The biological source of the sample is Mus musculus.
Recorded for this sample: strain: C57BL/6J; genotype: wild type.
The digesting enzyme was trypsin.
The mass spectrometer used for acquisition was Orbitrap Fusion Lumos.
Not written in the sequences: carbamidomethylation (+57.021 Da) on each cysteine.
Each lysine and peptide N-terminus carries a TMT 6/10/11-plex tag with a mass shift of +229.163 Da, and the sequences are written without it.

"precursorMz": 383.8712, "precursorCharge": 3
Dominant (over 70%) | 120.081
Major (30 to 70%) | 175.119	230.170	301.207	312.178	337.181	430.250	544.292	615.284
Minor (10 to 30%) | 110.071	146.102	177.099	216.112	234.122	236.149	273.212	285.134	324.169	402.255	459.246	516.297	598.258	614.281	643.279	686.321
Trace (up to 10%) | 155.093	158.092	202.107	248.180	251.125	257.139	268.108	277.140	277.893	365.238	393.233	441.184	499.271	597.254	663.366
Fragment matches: 110.071 [immonium H] | 120.081 [immonium F] | 158.092 [y1-17] | 175.119 [y1] | 230.170 [whole tag] | 257.139 [FH-28 internal] | 273.212 [a1] | 285.134 [FH internal] | 301.207 [b1] | 312.178 [y2] | 402.255 [a2] | 430.250 [b2] | 459.246 [y3] | 516.297 [a3] | 544.292 [b3]
Candidate peptides: {"AENFFHR": "high"}
Mass error: -1.1 ppm
Matched intensity: 58%
Backbone bonds with an ion: 6 of 6
Species: Mus musculus
Residues the ladder does not order: none